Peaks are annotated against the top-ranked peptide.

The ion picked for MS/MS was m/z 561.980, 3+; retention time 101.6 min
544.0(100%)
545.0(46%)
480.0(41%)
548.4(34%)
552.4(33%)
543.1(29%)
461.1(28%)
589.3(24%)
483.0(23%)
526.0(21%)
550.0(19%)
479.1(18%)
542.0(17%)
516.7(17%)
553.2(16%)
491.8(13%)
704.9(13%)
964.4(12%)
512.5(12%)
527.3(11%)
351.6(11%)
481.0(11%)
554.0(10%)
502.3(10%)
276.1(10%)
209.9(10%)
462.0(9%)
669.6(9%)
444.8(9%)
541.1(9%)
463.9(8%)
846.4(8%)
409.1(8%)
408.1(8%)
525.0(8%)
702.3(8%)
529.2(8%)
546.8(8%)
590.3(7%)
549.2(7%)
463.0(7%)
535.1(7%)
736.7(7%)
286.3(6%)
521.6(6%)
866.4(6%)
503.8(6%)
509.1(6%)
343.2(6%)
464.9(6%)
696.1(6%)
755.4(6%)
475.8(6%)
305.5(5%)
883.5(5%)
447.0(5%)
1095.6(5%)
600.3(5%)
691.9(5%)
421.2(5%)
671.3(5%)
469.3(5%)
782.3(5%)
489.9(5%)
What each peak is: 548.4: b10²⁺, 461.1: y4, 589.3: y5, 483.0: b9-H2O²⁺, 491.8: b9²⁺, 704.9: b13²⁺, 351.6: y6²⁺, 276.1: y2, 462.0: y4 13C, 669.6: b12²⁺, 444.8: y8²⁺, 702.3: y6, 590.3: y5 13C, 755.4: b14²⁺, 883.5: b8, 1095.6: b10
Leading candidate: TPLEELLSVIQNATR (prob. 90%)
PTMs: none
Molecular formula: C73H126N20O25
Explained intensity: 26%
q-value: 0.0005

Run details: Peptides were generated by digestion with trypsin. MS/MS fragmentation: CID. The fragment scans are low resolution (about ±0.5 m/z).